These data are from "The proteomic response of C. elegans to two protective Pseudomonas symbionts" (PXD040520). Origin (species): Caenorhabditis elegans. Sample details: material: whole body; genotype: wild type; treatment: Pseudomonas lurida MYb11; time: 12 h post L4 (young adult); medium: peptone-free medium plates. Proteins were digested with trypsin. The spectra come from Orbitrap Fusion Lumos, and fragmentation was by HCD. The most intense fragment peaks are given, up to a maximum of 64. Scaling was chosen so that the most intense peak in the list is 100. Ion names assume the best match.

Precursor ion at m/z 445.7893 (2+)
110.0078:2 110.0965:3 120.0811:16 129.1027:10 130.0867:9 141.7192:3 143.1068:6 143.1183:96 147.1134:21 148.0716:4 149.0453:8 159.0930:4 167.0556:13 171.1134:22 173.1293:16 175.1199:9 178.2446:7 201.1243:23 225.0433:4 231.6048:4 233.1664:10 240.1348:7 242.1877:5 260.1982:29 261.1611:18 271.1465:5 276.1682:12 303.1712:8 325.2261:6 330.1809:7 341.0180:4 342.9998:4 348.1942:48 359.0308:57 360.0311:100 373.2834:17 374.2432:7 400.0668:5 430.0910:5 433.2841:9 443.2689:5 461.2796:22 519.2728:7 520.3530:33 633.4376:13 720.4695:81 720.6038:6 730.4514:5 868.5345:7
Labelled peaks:
| m/z | ion |
|---|---|
| 143.1183 | a2 |
| 720.4695 | y6 |
| 348.1942 | SLF internal |
| 520.3530 | y4 |
| 260.1982 | y2 |
| 201.1243 | LS internal |
| 461.2796 | LSLF internal |
| 171.1134 | b2 |
| 147.1134 | y1 |
| 261.1611 | LF internal |
| 373.2834 | y3 |
| 120.0811 | F immonium |
| 173.1293 | LS-28 internal |
| 633.4376 | y5 |
| 129.1027 | y1-18 |
| 233.1664 | LF-28 internal |
| 130.0867 | y1-17 |
| 330.1809 | SLF-18 internal |
| 374.2432 | LFL internal |
| 240.1348 | b3-18 |
| 242.1877 | y2-18 |
Sequence: GLSLFLLK, 99%
Modified residues: none
Calculated monoisotopic mass: 889.5637 Da
Precursor error: +0.4 ppm
Explained intensity: 62%
Backbone bonds with an ion: 6 of 7
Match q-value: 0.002
From protein: Acyl-CoA dehydrogenase family member 11 (acdh-11, Q9XWZ2)
Position in protein: 269-276
Protein's organism: Caenorhabditis elegans
Neutral mass: 889.564 Da
Order taken from the database: G1-L2